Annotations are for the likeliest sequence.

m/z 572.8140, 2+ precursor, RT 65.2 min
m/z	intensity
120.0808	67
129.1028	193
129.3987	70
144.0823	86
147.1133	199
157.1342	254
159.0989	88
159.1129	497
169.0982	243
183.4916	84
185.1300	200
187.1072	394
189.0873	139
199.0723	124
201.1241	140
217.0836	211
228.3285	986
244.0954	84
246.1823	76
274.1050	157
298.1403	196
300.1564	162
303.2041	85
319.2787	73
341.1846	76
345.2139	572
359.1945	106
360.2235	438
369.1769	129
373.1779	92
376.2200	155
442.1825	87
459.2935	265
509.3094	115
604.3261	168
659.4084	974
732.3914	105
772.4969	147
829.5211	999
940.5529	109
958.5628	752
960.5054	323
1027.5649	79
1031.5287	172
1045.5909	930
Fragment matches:
129.10 → y(1)-H2O
147.11 → y(1)
157.13 → a(2)
185.13 → b(2)
187.11 → y(2)-NH3
300.16 → b(3)
359.19 → y(4)-NH3
376.22 → y(4)
604.33 → y(6)
732.39 → y(7)
960.51 → y(9)
1031.53 → y(10)
Peptide candidates: {"IADLQDIATGK": "very strong"}
PTMs: none
Error: -0.1 ppm
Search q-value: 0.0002
Source protein: Murein tetrapeptide carboxypeptidase (ldcA, A0AAX2J3G7)
Precursor neutral mass: 1143.613 Da

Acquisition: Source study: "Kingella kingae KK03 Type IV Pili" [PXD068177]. The sample was prepared from Kingella kingae PYKK081. Sample details: strain: KK03; genotype: wild type; material: purified type IV pili; medium: chocolate agar. Peptides were produced with trypsin as the protease. Spectra from Orbitrap Exploris 480.